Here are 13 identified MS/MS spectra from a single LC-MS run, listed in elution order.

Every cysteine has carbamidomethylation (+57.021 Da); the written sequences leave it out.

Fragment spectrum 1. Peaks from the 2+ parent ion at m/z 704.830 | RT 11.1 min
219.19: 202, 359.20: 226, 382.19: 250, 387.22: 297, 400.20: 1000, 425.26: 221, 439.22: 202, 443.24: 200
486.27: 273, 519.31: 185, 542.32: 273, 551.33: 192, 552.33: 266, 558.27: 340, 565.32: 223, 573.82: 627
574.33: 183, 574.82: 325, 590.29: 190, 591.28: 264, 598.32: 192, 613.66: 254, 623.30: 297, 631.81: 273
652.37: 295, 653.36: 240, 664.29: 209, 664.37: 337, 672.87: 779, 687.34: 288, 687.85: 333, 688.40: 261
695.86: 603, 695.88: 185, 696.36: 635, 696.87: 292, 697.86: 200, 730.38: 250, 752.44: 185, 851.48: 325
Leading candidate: DFHSAAQTLGSM[+15.9949]K, probability 99%
Protein match: Vacuolar membrane protein PEP3 (PEP3, P27801) | Neutral mass: 1407.645 Da | Residues whose order the peaks leave open: D1-F2, S4-A5, A6-Q7, L9-K13
Interpreted peaks: 400.20 = b3; 573.82 = y11 2+; 695.86 = precursor-H2O 2+; 558.27 = b5; 851.48 = y8; 652.37 = y6; 382.19 = b3-H2O; 551.33 = y5

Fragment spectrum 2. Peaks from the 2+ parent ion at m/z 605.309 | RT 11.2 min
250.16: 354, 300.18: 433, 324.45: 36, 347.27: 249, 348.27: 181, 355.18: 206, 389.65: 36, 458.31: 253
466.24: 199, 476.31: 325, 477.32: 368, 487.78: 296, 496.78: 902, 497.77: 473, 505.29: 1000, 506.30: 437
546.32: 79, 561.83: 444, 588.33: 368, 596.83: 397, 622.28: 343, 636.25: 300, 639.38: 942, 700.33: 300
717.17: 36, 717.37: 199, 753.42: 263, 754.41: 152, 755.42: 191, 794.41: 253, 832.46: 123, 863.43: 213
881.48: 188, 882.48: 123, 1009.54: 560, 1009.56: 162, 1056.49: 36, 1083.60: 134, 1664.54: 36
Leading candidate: SLQQNYESLK, probability 99%
Protein match: Factor arrest protein 3 (FAR3, P46671) | Neutral mass: 1208.603 Da | Residues whose order the peaks leave open: S8-K10
Interpreted peaks: 505.29 = y8 2+; 639.38 = y5; 1009.54 = y8; 561.83 = y9 2+; 476.31 = y4; 753.42 = y6; 458.31 = y4-H2O; 347.27 = y3; 863.43 = b7; 717.37 = b6-NH3; 881.48 = y7; 754.41 = y6 13C; 882.48 = y7 13C

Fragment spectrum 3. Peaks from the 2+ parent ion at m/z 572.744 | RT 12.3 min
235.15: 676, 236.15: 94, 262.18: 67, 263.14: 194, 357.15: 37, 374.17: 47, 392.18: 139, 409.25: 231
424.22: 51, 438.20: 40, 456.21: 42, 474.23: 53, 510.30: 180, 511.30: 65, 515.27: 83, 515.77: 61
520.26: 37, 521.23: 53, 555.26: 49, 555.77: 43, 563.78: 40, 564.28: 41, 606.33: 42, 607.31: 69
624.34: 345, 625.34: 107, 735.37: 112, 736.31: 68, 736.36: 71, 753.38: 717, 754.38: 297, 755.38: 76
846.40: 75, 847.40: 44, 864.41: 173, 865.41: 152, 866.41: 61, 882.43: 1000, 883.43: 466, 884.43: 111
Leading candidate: DM[+15.9949]EYLSGGEK, probability 98%
Protein match: Structural maintenance of chromosomes protein 1 (SMC1, P32908) | Neutral mass: 1143.473 Da | Residues whose order the peaks leave open: L5-S6, G7-K10
Interpreted peaks: 882.43 = y8; 753.38 = y7; 235.15 = a2; 883.43 = y8 13C; 754.38 = y7 13C; 263.14 = b2; 864.41 = y8-H2O; 392.18 = b3; 735.37 = y7-H2O; 515.27 = y9 2+; 755.38 = b6; 555.26 = b4; 374.17 = b3-H2O; 563.78 = precursor-H2O 2+

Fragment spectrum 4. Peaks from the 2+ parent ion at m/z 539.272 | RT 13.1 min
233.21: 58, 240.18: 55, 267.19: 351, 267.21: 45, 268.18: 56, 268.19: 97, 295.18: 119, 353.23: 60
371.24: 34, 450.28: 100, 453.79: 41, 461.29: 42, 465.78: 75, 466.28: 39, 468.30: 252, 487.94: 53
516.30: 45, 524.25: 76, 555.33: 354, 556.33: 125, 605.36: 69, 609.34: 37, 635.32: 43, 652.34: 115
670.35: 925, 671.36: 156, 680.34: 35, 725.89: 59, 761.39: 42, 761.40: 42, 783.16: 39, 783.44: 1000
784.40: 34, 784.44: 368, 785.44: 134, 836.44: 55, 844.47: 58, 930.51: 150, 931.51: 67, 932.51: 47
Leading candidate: FFIDSPHSK, probability 99%
Protein match: Vacuolar morphogenesis protein 6 (VAM6, Q07468) | Neutral mass: 1076.529 Da | Residues whose order the peaks leave open: none
Interpreted peaks: 783.44 = y7; 670.35 = y6; 555.33 = y5; 267.19 = a2; 468.30 = y4; 671.36 = y6 13C; 930.51 = y8; 556.33 = y5 13C; 295.18 = b2; 652.34 = y6-H2O; 450.28 = y4-H2O; 465.78 = y8 2+; 931.51 = b8; 353.23 = y3-H2O; 844.47 = b7; 932.51 = b8 13C; 371.24 = y3; 784.40 = y7 13C

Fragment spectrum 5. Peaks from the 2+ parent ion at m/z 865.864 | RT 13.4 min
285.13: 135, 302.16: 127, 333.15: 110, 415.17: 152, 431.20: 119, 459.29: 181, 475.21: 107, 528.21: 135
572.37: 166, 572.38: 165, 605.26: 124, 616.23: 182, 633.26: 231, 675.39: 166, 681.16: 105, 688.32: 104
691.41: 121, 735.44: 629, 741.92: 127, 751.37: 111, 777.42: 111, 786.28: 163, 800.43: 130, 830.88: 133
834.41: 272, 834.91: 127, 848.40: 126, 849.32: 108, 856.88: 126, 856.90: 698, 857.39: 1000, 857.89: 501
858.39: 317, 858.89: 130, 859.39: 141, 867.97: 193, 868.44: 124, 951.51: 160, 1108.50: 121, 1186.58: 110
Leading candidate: WDEDSM[+15.9949]SEYLTNPK, probability 99%
Protein match: Cytochrome c isoform 2 (CYC7, P00045) | Neutral mass: 1729.713 Da | Residues whose order the peaks leave open: W1-D2, D4-S5, S7-E8, T11-K14
Interpreted peaks: 856.90 = precursor-H2O 2+; 735.44 = y6; 633.26 = b5; 459.29 = y4; 572.37 = y5; 951.51 = y8; 528.21 = b4-H2O; 302.16 = b2; 605.26 = a5; 431.20 = b3

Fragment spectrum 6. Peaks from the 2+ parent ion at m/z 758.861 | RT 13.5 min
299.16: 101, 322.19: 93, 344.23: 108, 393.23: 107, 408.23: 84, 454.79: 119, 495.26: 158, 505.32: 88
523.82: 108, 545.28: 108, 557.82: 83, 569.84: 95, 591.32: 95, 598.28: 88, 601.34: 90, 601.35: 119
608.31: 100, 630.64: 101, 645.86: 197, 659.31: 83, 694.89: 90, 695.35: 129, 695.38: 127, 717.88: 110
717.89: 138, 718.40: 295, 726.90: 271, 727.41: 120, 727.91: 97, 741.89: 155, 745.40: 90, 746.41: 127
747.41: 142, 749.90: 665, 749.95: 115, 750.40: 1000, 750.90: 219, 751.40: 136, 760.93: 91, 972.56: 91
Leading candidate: EWGATNLHLSNM[+15.9949]K, probability 99%
Protein match: Triacylglycerol lipase 5 (TGL5, Q12043) | Neutral mass: 1515.707 Da | Residues whose order the peaks leave open: E1-W2, G3-T5, N11-K13
Interpreted peaks: 749.90 = precursor-H2O 2+; 495.26 = y4; 601.35 = y11 2+; 545.28 = b5; 608.31 = y5; 591.32 = y5-NH3; 972.56 = y8; 745.40 = y6; 408.23 = y3; 659.31 = b6

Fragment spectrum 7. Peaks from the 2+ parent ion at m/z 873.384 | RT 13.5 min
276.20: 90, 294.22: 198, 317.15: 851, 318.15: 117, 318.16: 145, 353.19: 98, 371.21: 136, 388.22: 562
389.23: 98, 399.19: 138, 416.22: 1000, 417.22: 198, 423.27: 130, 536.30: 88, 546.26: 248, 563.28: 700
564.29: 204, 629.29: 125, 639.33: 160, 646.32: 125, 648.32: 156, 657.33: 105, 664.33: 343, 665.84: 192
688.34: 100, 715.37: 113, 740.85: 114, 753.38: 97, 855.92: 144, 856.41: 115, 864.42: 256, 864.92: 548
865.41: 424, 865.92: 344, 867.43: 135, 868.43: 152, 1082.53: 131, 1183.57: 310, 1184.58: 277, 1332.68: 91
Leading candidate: SDNVFTNTNNSEEFK, probability 99%
Protein match: Vacuolar protein sorting-associated protein 3 (VPS3, P23643) | Neutral mass: 1744.753 Da | Residues whose order the peaks leave open: S1-N3, N7-T8, S11-E12, F14-K15
Interpreted peaks: 416.22 = b4; 317.15 = b3; 563.28 = b5; 388.22 = a4; 664.33 = b6; 1183.57 = y10; 1184.58 = y10 13C; 864.42 = precursor-H2O 2+; 546.26 = b5-NH3; 564.29 = b5 13C; 294.22 = y2; 417.22 = b4 13C; 665.84 = y11 2+; 639.33 = y5; 399.19 = b4-NH3; 867.43 = y7; 1082.53 = y9; 423.27 = y3; 646.32 = b6-H2O; 715.37 = y12 2+; 753.38 = y6; 276.20 = y2-H2O

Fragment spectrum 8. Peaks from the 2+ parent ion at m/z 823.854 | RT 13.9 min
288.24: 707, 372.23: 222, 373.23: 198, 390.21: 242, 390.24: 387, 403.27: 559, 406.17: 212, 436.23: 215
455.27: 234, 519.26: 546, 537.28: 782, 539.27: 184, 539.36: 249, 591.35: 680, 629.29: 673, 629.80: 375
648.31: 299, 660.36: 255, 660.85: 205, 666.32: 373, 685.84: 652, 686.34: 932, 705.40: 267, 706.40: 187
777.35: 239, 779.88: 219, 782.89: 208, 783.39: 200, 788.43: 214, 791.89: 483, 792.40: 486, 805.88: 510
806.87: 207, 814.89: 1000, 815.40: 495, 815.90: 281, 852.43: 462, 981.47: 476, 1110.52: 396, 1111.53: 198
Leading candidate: EFLM[+15.9949]EEM[+15.9949]NSTDLR, probability 99%
Protein match: Serine/threonine-protein kinase VPS15 (VPS15, P22219) | Neutral mass: 1645.693 Da | Residues whose order the peaks leave open: E1-F2, S9-T10, L12-R13
Interpreted peaks: 814.89 = precursor-H2O 2+; 537.28 = b4; 288.24 = y2; 591.35 = y5; 629.29 = y10 2+; 685.84 = y11 2+; 403.27 = y3; 519.26 = b4-H2O; 981.47 = y8; 852.43 = y7; 1110.52 = y9; 390.24 = b3; 666.32 = b5; 648.31 = b5-H2O; 705.40 = y6; 777.35 = b6-H2O; 372.23 = b3-H2O; 1111.53 = y9 13C

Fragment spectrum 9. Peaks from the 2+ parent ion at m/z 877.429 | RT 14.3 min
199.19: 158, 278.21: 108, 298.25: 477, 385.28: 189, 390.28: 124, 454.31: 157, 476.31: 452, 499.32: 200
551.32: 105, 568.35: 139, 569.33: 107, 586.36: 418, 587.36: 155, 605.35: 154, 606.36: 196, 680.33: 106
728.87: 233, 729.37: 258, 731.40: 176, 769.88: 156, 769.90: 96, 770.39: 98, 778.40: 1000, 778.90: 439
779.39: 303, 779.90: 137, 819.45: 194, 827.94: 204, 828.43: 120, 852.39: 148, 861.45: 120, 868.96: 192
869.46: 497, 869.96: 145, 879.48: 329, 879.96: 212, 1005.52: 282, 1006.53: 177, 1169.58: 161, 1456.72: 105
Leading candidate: VVVSNSYEGDVESIEK, probability 99%
Protein match: Serine/threonine-protein kinase VPS15 (VPS15, P22219) | Neutral mass: 1752.843 Da | Residues whose order the peaks leave open: E8-G9, D10-V11, S13-K16
Interpreted peaks: 778.40 = y14 2+; 298.25 = b3; 476.31 = y4; 586.36 = b6; 1005.52 = y9; 728.87 = y13 2+; 827.94 = y15 2+; 499.32 = b5; 819.45 = y7; 385.28 = b4; 1006.53 = y9 13C; 731.40 = b7-H2O; 199.19 = b2; 605.35 = y5; 568.35 = b6-H2O; 861.45 = b8-NH3; 1456.72 = y13

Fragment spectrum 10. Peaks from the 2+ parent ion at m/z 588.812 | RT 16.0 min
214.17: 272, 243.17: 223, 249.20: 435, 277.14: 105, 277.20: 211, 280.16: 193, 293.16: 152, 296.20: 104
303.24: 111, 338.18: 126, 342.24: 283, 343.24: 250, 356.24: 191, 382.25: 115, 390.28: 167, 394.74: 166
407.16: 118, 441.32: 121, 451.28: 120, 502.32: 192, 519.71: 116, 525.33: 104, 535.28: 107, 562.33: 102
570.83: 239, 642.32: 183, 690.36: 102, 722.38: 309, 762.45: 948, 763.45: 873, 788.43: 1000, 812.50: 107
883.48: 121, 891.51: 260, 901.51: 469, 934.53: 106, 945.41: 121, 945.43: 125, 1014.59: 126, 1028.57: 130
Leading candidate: LEVIADELM[+15.9949]K, probability 90%
Protein match: Imitation switch two complex protein 1 (ITC1, P53125) | Neutral mass: 1175.609 Da | Residues whose order the peaks leave open: L1-E2, A5-E7, M9-K10
Interpreted peaks: 722.38 = y6; 342.24 = b3; 243.17 = b2; 277.20 = y2-NH3; 390.28 = y3-NH3; 883.48 = b8; 407.16 = y3; 934.53 = y8

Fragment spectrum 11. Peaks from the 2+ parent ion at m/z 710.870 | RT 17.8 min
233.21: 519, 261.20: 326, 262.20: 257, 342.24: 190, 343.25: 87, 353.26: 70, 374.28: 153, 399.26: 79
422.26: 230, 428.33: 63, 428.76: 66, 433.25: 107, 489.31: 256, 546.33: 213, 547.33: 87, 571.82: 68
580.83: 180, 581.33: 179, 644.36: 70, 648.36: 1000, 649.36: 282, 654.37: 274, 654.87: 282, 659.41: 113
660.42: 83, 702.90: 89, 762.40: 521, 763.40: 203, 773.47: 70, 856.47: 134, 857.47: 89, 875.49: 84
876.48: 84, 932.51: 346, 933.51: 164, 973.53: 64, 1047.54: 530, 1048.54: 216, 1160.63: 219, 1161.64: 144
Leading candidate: IFIDGLNPETSSK, probability 99%
Protein match: Bile pigment transporter 1 (BPT1, P14772) | Neutral mass: 1419.725 Da | Residues whose order the peaks leave open: P8-E9, T10-K13
Interpreted peaks: 648.36 = y6; 1047.54 = y10; 762.40 = y7; 233.21 = a2; 932.51 = y9; 261.20 = b2; 649.36 = y6 13C; 654.37 = y12 2+; 489.31 = b4; 422.26 = y4; 1160.63 = y11; 1048.54 = y10 13C; 546.33 = b5; 763.40 = y7 13C; 580.83 = y11 2+; 933.51 = y9 13C; 374.28 = b3; 1161.64 = y11 13C; 659.41 = b6; 547.33 = b5 13C; 875.49 = y8; 773.47 = b7; 571.82 = y11-H2O 2+

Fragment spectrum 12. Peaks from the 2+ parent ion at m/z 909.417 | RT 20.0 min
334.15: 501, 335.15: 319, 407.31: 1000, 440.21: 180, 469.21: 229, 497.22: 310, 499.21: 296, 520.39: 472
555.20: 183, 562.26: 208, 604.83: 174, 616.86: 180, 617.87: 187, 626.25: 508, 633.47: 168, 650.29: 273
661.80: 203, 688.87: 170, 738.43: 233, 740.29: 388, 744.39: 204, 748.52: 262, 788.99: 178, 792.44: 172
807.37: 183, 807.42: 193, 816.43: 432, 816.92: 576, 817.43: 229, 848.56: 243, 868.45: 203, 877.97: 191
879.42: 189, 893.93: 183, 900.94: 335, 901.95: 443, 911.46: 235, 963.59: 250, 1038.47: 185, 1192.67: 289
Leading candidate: ADM[+15.9949]YENDDTNLILFK, probability 99%
Protein match: Nucleotide exchange factor SIL1 (SIL1, Q08199) | Neutral mass: 1816.819 Da | Residues whose order the peaks leave open: A1-D2, T9-N10, L13-K15
Interpreted peaks: 407.31 = y3; 626.25 = b5; 334.15 = b3; 520.39 = y4; 816.43 = y13 2+; 740.29 = b6; 497.22 = b4; 1192.67 = y10; 963.59 = y8; 848.56 = y7; 469.21 = a4; 807.42 = y13-H2O 2+; 633.47 = y5

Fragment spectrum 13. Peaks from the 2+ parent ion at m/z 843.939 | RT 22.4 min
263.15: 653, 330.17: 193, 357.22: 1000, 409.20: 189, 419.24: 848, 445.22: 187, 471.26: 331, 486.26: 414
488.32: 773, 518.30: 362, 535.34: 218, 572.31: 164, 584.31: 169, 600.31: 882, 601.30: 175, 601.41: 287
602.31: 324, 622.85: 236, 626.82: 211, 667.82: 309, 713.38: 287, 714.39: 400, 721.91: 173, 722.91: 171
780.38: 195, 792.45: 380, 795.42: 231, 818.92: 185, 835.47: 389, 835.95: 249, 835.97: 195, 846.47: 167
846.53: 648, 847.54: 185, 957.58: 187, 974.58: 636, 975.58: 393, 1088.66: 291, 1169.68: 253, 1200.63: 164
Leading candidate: NLENEIEPFLNINK, probability 90%
Protein match: Triacylglycerol lipase 3 (TGL3, P40308) | Neutral mass: 1685.863 Da | Residues whose order the peaks leave open: N1-E3, E7-F9, N11-K14
Interpreted peaks: 357.22 = b3; 600.31 = b5; 488.32 = y4; 974.58 = y8; 975.58 = y8 13C; 471.26 = b4; 601.41 = y5; 713.38 = b6; 535.34 = y9-H2O 2+; 957.58 = y8-NH3; 584.31 = y5-NH3; 572.31 = a5

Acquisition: The sample material stems from Saccharomyces cerevisiae. The sample: strain: BY4741; material: isolated vacuoles; genotype: wild type; time: stationary phase. Cleaved with trypsin. The fragment scans are low resolution (about ±0.5 m/z).